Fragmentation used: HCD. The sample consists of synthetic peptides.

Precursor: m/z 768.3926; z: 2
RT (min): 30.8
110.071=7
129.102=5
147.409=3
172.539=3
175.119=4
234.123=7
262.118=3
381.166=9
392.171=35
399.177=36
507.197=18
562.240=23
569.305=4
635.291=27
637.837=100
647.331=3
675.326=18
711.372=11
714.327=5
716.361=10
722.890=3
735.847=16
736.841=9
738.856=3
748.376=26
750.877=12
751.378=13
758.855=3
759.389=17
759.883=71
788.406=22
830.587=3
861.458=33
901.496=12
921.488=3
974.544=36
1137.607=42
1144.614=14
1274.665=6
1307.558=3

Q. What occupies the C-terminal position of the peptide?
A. Arginine, written R.

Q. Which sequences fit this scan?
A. NFHYLLIKDGC[Carbamidomethyl]R
Confidence: 99%
Close rivals: none

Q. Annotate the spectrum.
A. 110.071 = imm H, 175.119 = y1, 234.123 = a2, 262.118 = b2, 381.166 = b3-H2O, 392.171 = y3, 399.177 = b3, 507.197 = y4, 562.240 = b4, 569.305 = y9 2+, 635.291 = y5, 637.837 = y10 2+, 647.331 = a5, 675.326 = b5, 711.372 = y11 2+, 748.376 = y6, 759.389 = p-H2O 2+, 759.883 = p-NH3 2+, 788.406 = b6, 861.458 = y7, 901.496 = b7, 974.544 = y8, 1137.607 = y9, 1144.614 = b9, 1274.665 = y10

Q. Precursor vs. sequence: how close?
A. The calculated m/z comes out at 768.3930, for an error of -0.5 ppm.

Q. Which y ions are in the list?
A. y1, y3, y4, y5, y6, y7, y8, y9, y10 and y11.

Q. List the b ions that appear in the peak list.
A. b2, b3, b4, b5, b6, b7 and b9.